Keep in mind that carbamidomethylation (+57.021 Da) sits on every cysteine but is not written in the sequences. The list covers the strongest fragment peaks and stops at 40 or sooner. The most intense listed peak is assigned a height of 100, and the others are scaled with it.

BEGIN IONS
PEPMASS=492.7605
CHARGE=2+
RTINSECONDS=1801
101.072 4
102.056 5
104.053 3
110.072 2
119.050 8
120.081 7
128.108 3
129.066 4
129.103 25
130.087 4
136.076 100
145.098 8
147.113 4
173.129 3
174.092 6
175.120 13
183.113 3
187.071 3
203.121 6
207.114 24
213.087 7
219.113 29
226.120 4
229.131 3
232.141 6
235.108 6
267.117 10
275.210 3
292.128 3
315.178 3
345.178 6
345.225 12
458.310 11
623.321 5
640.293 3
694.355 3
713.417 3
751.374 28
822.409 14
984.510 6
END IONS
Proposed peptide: [-17.0265]-QDGDKIIGR - good
PTMs: cyclisation to pyroglutamate on the N-terminus | Formula: C41H69N13O15 | Theoretical neutral mass: 983.5036 Da | Matched intensity: 14% | Cleavages seen: 4 of 8 | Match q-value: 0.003
Ion assignments: y1 at 175.120, y2 at 232.141, y3 at 345.225, y4 at 458.310, b6 at 640.293, p at 984.510, imm Q at 101.072
Further peaks fit a co-eluting peptide: YAGAETFAR, charge 2, m/z 493.24; its peaks: b2 at 235.108, b3 at 292.128, y5 at 623.321, y6 at 694.355, y7 at 751.374, y8 at 822.409

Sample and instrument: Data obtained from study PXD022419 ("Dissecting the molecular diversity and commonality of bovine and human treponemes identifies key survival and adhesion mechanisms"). Sample details: material: cell pellet. Digestion: trypsin. Data were collected on Q Exactive.